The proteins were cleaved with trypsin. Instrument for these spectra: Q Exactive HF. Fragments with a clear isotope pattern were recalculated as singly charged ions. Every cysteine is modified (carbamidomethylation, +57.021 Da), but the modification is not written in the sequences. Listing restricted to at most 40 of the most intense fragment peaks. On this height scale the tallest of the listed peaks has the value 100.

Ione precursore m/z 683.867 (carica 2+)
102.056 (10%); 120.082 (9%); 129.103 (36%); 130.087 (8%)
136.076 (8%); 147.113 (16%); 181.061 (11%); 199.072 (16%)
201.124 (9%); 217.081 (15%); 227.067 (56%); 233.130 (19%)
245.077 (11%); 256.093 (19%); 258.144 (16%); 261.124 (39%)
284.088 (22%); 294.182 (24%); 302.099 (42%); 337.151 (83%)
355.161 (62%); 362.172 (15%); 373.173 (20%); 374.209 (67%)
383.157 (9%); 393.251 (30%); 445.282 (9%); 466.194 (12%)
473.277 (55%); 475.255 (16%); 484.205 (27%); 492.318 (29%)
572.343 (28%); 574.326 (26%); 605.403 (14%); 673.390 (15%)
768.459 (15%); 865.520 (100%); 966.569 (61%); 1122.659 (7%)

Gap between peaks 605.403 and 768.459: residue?
The gap amounts to 163.056; the matching residue is tyrosine (Y) at residue mass 163.063.

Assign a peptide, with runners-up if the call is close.
1) EDGVTPYIVVFK, confident

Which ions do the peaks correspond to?
| m/z | ion |
|---|---|
| 102.056 | a1 |
| 120.082 | imm. F |
| 129.103 | y1-H2O |
| 130.087 | y1-NH3 |
| 136.076 | imm. Y |
| 147.113 | y1 |
| 201.124 | int VT |
| 217.081 | a2 |
| 227.067 | b2-H2O |
| 233.130 | int PY-CO |
| 245.077 | b2 |
| 258.144 | int GVT |
| 261.124 | int PY |
| 284.088 | b3-H2O |
| 294.182 | y2 |
| 302.099 | b3 |
| 362.172 | int TPY |
| 373.173 | int DGVT |
| 374.209 | int PYI |
| 383.157 | b4-H2O |
| 393.251 | y3 |
| 473.277 | int PYIV |
| 475.255 | int TPYI |
| 484.205 | b5-H2O |
| 492.318 | y4 |
| 572.343 | int PYIVV |
| 605.403 | y5 |
| 768.459 | y6 |
| 865.520 | y7 |
| 966.569 | y8 |
| 1122.659 | y10 |

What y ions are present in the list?
y1, y2, y3, y4, y5, y6, y7, y8 and y10.